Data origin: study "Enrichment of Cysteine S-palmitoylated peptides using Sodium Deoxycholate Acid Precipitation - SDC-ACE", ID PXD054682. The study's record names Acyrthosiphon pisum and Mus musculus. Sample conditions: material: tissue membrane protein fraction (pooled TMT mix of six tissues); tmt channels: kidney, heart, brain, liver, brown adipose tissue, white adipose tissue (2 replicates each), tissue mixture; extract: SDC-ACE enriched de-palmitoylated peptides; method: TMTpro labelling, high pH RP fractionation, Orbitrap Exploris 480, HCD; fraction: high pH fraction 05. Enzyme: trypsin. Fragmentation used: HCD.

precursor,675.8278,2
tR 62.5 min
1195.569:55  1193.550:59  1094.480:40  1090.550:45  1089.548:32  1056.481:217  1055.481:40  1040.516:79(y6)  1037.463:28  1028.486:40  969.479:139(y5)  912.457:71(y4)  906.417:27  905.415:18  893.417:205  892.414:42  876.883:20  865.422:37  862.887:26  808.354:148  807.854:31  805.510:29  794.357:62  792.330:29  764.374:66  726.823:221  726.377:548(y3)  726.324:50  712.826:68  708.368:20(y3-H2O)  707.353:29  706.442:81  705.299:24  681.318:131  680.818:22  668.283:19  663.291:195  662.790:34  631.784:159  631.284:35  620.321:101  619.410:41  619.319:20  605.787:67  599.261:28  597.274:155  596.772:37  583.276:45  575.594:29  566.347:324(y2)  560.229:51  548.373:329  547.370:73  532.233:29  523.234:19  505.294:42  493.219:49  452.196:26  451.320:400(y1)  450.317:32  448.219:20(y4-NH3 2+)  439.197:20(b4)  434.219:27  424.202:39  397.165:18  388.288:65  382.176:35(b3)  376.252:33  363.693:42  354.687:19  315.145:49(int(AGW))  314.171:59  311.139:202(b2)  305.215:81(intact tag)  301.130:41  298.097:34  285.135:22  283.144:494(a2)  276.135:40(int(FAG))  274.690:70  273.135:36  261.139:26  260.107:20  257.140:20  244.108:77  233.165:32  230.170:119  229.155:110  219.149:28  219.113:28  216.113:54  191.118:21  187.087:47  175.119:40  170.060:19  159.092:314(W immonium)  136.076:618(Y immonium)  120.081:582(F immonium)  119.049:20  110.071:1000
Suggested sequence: YFAGWC[+57.0215]DK[+304.2071]
Estimated probability: 99%
Could also be: -
PTMs: carbamidomethylation on C6 and a TMTpro tag on K8
Monoisotopic mass: 1349.6399 Da
Error: +0.8 ppm
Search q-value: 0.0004
Measured neutral mass: 1349.641 Da
Order not fixed by the main ion series: Y1-F2